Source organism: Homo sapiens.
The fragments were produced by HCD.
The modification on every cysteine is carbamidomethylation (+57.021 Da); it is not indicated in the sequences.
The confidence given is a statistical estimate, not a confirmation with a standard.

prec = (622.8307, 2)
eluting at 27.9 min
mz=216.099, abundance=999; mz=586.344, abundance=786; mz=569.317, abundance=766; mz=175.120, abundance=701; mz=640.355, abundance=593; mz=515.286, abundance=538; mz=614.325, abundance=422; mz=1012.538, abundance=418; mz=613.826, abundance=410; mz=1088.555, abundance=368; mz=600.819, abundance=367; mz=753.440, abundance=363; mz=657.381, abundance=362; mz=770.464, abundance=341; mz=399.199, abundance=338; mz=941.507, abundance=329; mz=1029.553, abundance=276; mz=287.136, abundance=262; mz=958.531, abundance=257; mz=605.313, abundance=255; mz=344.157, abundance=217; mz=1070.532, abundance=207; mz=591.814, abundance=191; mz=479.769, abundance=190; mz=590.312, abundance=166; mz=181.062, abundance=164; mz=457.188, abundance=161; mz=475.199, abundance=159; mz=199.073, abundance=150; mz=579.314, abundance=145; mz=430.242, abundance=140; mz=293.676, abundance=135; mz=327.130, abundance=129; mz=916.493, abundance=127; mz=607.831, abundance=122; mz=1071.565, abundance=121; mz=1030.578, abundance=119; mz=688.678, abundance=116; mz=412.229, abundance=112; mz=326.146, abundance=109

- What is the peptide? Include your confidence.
  SQAGMLAPGTRR
Certainty: 99%

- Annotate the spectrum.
  y1 175.120 | b2-NH3 199.073 | b2 216.099 | b3 287.136 | b4-H2O 326.146 | b4-NH3 327.130 | b4 344.157 | int(PGTR) 412.229 | b5-H2O 457.188 | b5 475.199 | y9++ 479.769 | y10++ 515.286 | y5-NH3 569.317 | y11++ 579.314 | y5 586.344 | prec-H2O++ 613.826 | prec-NH3++ 614.325 | y6-NH3 640.355 | y6 657.381 | y7-NH3 753.440 | y7 770.464 | y9-NH3 941.507 | y9 958.531 | y10-NH3 1012.538

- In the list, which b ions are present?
  b2, b3, b4 and b5.

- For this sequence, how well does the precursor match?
  The error is +1.1 ppm, given a calculated m/z of 622.8300.

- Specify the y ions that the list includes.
  y1, y5, y6, y7, y9, y10 and y11.

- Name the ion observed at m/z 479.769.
  Peak at m/z 479.769, assigned y9++: the last 9 residues (GMLAPGTRR), charge 2+.